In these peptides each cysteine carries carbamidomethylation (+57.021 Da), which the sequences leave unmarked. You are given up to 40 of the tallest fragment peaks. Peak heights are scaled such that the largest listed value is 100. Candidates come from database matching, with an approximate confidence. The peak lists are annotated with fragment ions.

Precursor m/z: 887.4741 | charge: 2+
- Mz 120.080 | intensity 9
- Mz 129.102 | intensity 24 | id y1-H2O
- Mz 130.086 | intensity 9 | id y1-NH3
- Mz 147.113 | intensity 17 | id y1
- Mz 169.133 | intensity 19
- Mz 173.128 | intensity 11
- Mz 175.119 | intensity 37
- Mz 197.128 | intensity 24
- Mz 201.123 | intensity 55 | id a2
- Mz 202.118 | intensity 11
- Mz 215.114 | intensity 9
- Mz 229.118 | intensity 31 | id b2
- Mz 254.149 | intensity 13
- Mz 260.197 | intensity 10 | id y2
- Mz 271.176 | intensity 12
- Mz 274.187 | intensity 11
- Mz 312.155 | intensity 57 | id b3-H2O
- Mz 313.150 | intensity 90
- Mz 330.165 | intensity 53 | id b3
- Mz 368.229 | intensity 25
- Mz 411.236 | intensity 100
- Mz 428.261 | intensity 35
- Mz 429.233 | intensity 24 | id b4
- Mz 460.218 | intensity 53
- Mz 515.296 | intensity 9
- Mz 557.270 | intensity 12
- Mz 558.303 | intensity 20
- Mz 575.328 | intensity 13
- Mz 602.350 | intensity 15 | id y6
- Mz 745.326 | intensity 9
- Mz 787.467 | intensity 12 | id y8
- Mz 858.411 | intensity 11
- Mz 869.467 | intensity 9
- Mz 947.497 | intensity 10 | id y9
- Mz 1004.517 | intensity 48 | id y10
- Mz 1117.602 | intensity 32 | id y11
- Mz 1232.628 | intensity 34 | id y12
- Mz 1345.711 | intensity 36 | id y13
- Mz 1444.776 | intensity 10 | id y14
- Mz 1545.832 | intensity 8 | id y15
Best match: DITVLDLGCGKGGDLLK [0.99]
Mods: only the fixed ones
Formula: C76H132N20O26S
Calculated monoisotopic mass: 1772.9342 Da
Mass error: -0.3 ppm
Bond coverage: 11 of 16

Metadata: Sample source (organism): Homo sapiens. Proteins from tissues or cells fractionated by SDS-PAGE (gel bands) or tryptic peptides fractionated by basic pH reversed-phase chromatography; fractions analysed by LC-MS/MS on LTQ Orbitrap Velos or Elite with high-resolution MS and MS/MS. Experimental condition: clinical group: histologically normal; time: fetal; material: heart; extract: basic reversed-phase peptide fractionation; method: basic reversed-phase fractionation, LTQ Orbitrap Elite; fraction: 12. The protein sample was treated with trypsin for digestion. Acquired with HCD fragmentation.